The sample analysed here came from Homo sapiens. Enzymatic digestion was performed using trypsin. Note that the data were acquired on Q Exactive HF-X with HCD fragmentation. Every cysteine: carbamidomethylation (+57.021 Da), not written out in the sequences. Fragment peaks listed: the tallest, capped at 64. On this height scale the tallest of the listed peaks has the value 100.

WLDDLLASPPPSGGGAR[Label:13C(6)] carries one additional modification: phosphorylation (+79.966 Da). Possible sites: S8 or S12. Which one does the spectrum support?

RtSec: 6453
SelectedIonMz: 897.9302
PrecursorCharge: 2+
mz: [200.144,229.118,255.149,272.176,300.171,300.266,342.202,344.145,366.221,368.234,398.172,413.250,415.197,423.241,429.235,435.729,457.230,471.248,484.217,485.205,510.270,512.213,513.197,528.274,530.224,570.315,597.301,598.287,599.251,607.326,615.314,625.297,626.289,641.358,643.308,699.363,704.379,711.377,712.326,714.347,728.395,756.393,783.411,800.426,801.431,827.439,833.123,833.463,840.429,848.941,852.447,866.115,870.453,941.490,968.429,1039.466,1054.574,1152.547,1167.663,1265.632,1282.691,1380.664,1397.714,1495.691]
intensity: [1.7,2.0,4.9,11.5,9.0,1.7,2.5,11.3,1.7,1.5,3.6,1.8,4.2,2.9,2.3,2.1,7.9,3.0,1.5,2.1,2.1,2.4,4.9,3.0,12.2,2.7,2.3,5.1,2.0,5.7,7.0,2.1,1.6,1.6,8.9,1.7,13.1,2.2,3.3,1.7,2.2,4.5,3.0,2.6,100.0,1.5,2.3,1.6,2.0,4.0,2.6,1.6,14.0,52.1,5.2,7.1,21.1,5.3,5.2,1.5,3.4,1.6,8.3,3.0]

The peptide is WLDDLLAS[Phospho]PPPSGGGAR[Label:13C(6)], with the modification on S8. There is a fit between y7 at 607.326, y8 at 704.379 and y9 at 801.431 and S8, and none between y7 at 607.326, y8 at 704.379 and y9 at 801.431 and S12.

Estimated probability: 99%
Annotation: 801.431 = y9; 941.490 = y11-H3PO4; 1054.574 = y12-H3PO4; 870.453 = y10-H3PO4; 704.379 = y8; 530.224 = b4; 272.176 = a2; 344.145 = int. LDD; 300.171 = b2; 643.308 = b5; 1397.714 = y15-H3PO4; 457.230 = int. LDDL; 1039.466 = y11; 615.314 = a5; 607.326 = y7; 1152.547 = y12; 968.429 = y10; 1167.663 = y13-H3PO4; 756.393 = b6; 415.197 = b3; 848.941 = parent-H3PO4 2+; 1282.691 = y14-H3PO4; 471.248 = y11-H3PO4 2+; 1495.691 = y15; 423.241 = y5; 342.202 = int. DLL; 512.213 = b4-H2O; 728.395 = a6; 625.297 = b5-H2O; 435.729 = y10-H3PO4 2+; 510.270 = y6; 229.118 = int. LD; 699.363 = y15-H3PO4 2+; 366.221 = y4; 1380.664 = y14; 1265.632 = y13